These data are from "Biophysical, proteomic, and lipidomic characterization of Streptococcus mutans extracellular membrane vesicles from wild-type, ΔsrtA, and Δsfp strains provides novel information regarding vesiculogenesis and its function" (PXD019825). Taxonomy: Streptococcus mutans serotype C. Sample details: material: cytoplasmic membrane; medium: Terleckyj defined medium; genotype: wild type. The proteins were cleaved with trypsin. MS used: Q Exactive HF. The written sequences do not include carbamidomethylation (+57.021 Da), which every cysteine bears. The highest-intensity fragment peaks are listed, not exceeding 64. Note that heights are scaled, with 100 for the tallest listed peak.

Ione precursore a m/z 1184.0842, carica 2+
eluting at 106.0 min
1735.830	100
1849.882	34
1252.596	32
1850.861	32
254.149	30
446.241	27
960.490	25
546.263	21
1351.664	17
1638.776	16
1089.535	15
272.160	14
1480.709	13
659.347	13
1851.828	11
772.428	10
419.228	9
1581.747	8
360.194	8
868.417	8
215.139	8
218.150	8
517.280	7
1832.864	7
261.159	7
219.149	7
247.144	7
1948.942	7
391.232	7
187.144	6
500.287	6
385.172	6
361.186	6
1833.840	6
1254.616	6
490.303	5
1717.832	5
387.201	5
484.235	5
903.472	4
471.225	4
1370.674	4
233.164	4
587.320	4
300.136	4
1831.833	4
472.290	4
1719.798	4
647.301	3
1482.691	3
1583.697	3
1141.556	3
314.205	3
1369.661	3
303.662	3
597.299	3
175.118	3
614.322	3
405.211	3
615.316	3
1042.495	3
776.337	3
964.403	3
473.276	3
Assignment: GTIFVNPGTEVYEGMIIGENAR
Reliability: almost certain
PTMs: none
Molecular formula: C104H163N27O34S
Theoretical neutral mass: 2366.1576 Da
Error: -1.6 ppm
Cleavages seen: 16 of 21
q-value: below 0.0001
Source protein: Large ribosomal subunit assembly factor BipA (typA, A0AAX1JZJ9)
Protein positions: 513-534
Measured neutral mass: 2366.154 Da
Fragment assignments: [(1735.830, "y16"), (1849.882, "y17"), (1252.596, "y11"), (254.149, "b3-H2O"), (960.490, "y9"), (546.263, "y5"), (1351.664, "y12"), (1638.776, "y15"), (1089.535, "y10"), (272.160, "b3"), (1480.709, "y13"), (659.347, "y6"), (772.428, "y7"), (419.228, "b4"), (1581.747, "y14"), (868.417, "y16++"), (215.139, "internal TI"), (261.159, "internal IF"), (219.149, "internal FV-CO"), (247.144, "internal FV"), (1948.942, "y18"), (391.232, "a4"), (187.144, "internal TI-CO"), (500.287, "b5-H2O"), (385.172, "internal PGTE"), (361.186, "internal FVN"), (1717.832, "y16-H2O"), (903.472, "y8"), (233.164, "internal IF-CO"), (647.301, "internal PGTEVY"), (175.118, "y1"), (614.322, "b6-H2O"), (615.316, "b6-NH3")]